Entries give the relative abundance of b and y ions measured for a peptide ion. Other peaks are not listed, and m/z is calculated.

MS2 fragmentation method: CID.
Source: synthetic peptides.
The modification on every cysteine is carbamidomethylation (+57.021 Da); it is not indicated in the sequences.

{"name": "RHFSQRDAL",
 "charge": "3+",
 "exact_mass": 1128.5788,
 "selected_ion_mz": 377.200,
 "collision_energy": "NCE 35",
 "peak_list": {"132.102": [8, "y1+"],"147.587": [7, "b2++"],"203.139": [3, "y2+"],"221.121": [12, "b3++"],"264.638": [22, "b4++"],"294.167": [39, "b2+"],"301.666": [1, "y5++"],"318.166": [2, "y3+"],"328.667": [2, "b5++"],"345.182": [4, "y6++"],"406.717": [4, "b6++"],"418.717": [14, "y7++"],"441.236": [5, "b3+"],"464.231": [30, "b7++"],"474.267": [8, "y4+"],"487.246": [1, "y8++"],"499.749": [100, "b8++"],"528.268": [1, "b4+"],"602.326": [21, "y5+"],"656.326": [1, "b5+"],"689.358": [16, "y6+"],"836.426": [2, "y7+"],"973.485": [1, "y8+"]}}

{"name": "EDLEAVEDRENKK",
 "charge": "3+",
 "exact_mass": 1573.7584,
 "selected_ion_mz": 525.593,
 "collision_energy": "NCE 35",
 "peak_list": {"147.113": [1, "y1+"],"195.129": [1, "y3++"],"245.077": [2, "b2+"],"275.208": [1, "y2+"],"337.701": [9, "y5++"],"358.161": [1, "b3+"],"389.251": [1, "y3+"],"395.214": [7, "y6++"],"459.736": [50, "y7++"],"487.203": [1, "b4+"],"509.270": [59, "y8++"],"518.293": [1, "y4+"],"529.243": [1, "b9++"],"544.788": [100, "y9++"],"558.241": [1, "b5+"],"609.310": [43, "y10++"],"650.786": [1, "b11++"],"657.309": [2, "b6+"],"665.852": [19, "y11++"],"674.394": [1, "y5+"],"714.834": [5, "b12++"],"723.365": [1, "y12++"],"786.352": [1, "b7+"],"789.421": [1, "y6+"],"901.379": [1, "b8+"],"918.464": [1, "y7+"],"1300.565": [1, "b11+"]}}

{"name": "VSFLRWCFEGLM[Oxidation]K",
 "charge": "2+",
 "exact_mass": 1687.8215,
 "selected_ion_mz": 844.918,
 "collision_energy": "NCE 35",
 "peak_list": {"294.148": [12, "y2+"],"334.176": [4, "b3+"],"370.686": [3, "y6++"],"395.224": [1, "b6++"],"407.232": [2, "y3+"],"447.260": [4, "b4+"],"464.254": [43, "y4+"],"475.239": [1, "b7++"],"548.773": [7, "b8++"],"593.296": [13, "y5+"],"603.361": [28, "b5+"],"613.295": [3, "b9++"],"621.792": [6, "y9++"],"641.805": [10, "b10++"],"678.334": [6, "y10++"],"698.348": [15, "b11++"],"740.365": [21, "y6+"],"751.868": [23, "y11++"],"771.865": [21, "b12++"],"789.441": [37, "b6+"],"795.384": [14, "y12++"],"900.395": [10, "y7+"],"949.471": [21, "b7+"],"1086.475": [17, "y8+"],"1096.540": [24, "b8+"],"1225.582": [100, "b9+"],"1242.576": [7, "y9+"],"1282.604": [15, "b10+"],"1355.660": [2, "y10+"],"1395.688": [62, "b11+"],"1542.723": [12, "b12+"],"1589.760": [1, "y12+"]}}

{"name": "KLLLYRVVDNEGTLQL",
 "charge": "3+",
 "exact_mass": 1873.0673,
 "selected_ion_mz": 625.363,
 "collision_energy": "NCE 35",
 "peak_list": {"178.139": [1, "b3++"],"242.186": [10, "b2+"],"260.160": [7, "y2+"],"316.213": [1, "b5++"],"355.270": [1, "b3+"],"373.245": [2, "y3+"],"394.263": [1, "b6++"],"443.797": [1, "b7++"],"468.354": [1, "b4+"],"474.292": [1, "y4+"],"493.331": [4, "b8++"],"531.314": [1, "y5+"],"550.845": [3, "b9++"],"607.866": [5, "b10++"],"631.418": [1, "b5+"],"660.356": [1, "y6+"],"672.388": [4, "b11++"],"700.898": [6, "b12++"],"703.867": [1, "y12++"],"751.422": [81, "b13++"],"760.409": [1, "y13++"],"774.399": [1, "y7+"],"787.519": [1, "b6+"],"807.964": [100, "b14++"],"816.951": [3, "y14++"],"871.994": [84, "b15++"],"886.587": [1, "b7+"],"889.426": [1, "y8+"],"985.656": [1, "b8+"],"988.495": [1, "y9+"],"1087.563": [1, "y10+"],"1100.683": [1, "b9+"],"1214.726": [1, "b10+"],"1343.768": [1, "b11+"],"1400.790": [1, "b12+"],"1501.837": [1, "b13+"],"1614.921": [1, "b14+"]}}

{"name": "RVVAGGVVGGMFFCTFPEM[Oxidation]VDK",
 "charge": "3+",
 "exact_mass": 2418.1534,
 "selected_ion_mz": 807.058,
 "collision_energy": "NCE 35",
 "peak_list": {"242.156": [1, "b5++"],"256.177": [1, "b2+"],"262.140": [4, "y2+"],"270.666": [1, "b6++"],"320.200": [1, "b7++"],"355.245": [2, "b3+"],"361.208": [4, "y3+"],"367.673": [2, "y6++"],"369.735": [3, "b8++"],"398.245": [3, "b9++"],"426.282": [4, "b4+"],"426.756": [4, "b10++"],"441.207": [3, "y7++"],"483.304": [3, "b5+"],"492.276": [6, "b11++"],"508.244": [6, "y4+"],"540.325": [4, "b6+"],"565.811": [7, "b12++"],"571.746": [6, "y9++"],"637.286": [7, "y5+"],"639.345": [28, "b13++"],"639.394": [28, "b7+"],"645.281": [11, "y10++"],"719.360": [25, "b14++"],"734.339": [100, "y6+"],"738.462": [8, "b8+"],"769.884": [46, "b15++"],"784.335": [12, "y12++"],"795.484": [23, "b9+"],"812.846": [2, "y13++"],"841.357": [8, "y14++"],"843.418": [63, "b16++"],"852.505": [8, "b10+"],"881.407": [27, "y7+"],"890.891": [6, "y15++"],"891.945": [6, "b17++"],"940.425": [2, "y16++"],"956.466": [6, "b18++"],"982.455": [24, "y8+"],"983.545": [22, "b11+"],"997.446": [1, "y18++"],"1029.984": [13, "b19++"],"1079.518": [25, "b20++"],"1082.499": [2, "y20++"],"1130.614": [11, "b12+"],"1137.031": [17, "b21++"],"1142.486": [16, "y9+"],"1277.682": [5, "b13+"],"1289.554": [9, "y10+"],"1436.622": [4, "y11+"],"1437.713": [3, "b14+"],"1538.761": [1, "b15+"],"1567.663": [1, "y12+"],"1624.684": [1, "y13+"],"1681.706": [2, "y14+"],"1685.829": [1, "b16+"]}}

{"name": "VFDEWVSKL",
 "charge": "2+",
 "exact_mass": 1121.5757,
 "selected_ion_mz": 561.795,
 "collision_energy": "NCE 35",
 "peak_list": {"247.144": [28, "b2+"],"260.197": [15, "y2+"],"347.229": [29, "y3+"],"362.171": [13, "b3+"],"381.213": [1, "y6++"],"438.727": [1, "y7++"],"446.297": [21, "y4+"],"491.214": [19, "b4+"],"496.248": [86, "b8++"],"512.261": [4, "y8++"],"632.377": [18, "y5+"],"677.293": [50, "b5+"],"761.419": [15, "y6+"],"776.361": [89, "b6+"],"863.393": [41, "b7+"],"876.446": [100, "y7+"],"991.488": [57, "b8+"],"1023.515": [10, "y8+"]}}

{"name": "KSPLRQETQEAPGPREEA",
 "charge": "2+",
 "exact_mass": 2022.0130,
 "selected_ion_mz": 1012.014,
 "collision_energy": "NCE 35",
 "peak_list": {"313.187": [1, "b3+"],"348.140": [1, "y3+"],"426.271": [1, "b4+"],"478.228": [2, "y9++"],"504.241": [1, "y4+"],"542.257": [1, "y10++"],"582.372": [11, "b5+"],"599.315": [3, "b10++"],"601.294": [8, "y5+"],"634.833": [1, "b11++"],"657.302": [1, "y12++"],"658.315": [7, "y6+"],"683.360": [1, "b12++"],"710.431": [4, "b6+"],"711.870": [3, "b13++"],"721.331": [4, "y13++"],"755.368": [53, "y7+"],"760.397": [1, "b14++"],"799.382": [7, "y14++"],"826.405": [100, "y8+"],"838.447": [17, "b15++"],"839.473": [33, "b7+"],"855.924": [2, "y15++"],"902.969": [31, "b16++"],"904.450": [33, "y16++"],"940.521": [4, "b8+"],"947.966": [27, "y17++"],"955.448": [9, "y9+"],"1068.580": [9, "b9+"],"1083.506": [5, "y10+"],"1184.554": [39, "y11+"],"1197.622": [83, "b10+"],"1268.659": [38, "b11+"],"1313.597": [10, "y12+"],"1365.712": [2, "b12+"],"1422.734": [7, "b13+"],"1441.655": [17, "y13+"],"1519.786": [1, "b14+"],"1597.756": [1, "y14+"],"1675.887": [1, "b15+"],"1710.841": [1, "y15+"],"1804.930": [1, "b16+"],"1807.893": [1, "y16+"],"1894.925": [1, "y17+"]}}

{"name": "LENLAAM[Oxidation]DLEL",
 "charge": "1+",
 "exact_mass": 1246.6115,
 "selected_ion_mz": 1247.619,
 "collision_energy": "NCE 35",
 "peak_list": {"470.261": [1, "b4+"],"489.255": [2, "y4+"],"541.298": [4, "b5+"],"612.335": [3, "b6+"],"636.291": [5, "y5+"],"707.328": [12, "y6+"],"759.371": [12, "b7+"],"778.365": [3, "y7+"],"874.398": [38, "b8+"],"891.449": [2, "y8+"],"987.482": [56, "b9+"],"1005.492": [8, "y9+"],"1116.524": [100, "b10+"],"1134.535": [1, "y10+"]}}

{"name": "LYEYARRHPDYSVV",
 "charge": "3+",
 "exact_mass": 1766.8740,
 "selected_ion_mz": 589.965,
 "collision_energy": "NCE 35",
 "peak_list": {"217.155": [2, "y2+"],"277.155": [2, "b2+"],"304.187": [1, "y3+"],"406.197": [1, "b3+"],"408.698": [1, "y7++"],"467.250": [3, "y4+"],"476.754": [1, "b7++"],"486.749": [1, "y8++"],"545.283": [31, "b8++"],"564.799": [1, "y9++"],"569.261": [1, "b4+"],"600.318": [1, "y10++"],"640.298": [1, "b5+"],"651.323": [10, "b10++"],"679.330": [3, "y6+"],"681.849": [2, "y11++"],"732.855": [9, "b11++"],"746.371": [37, "y12++"],"776.371": [100, "b12++"],"827.902": [17, "y13++"],"952.500": [1, "b7+"],"972.490": [1, "y8+"],"1089.559": [1, "b8+"]}}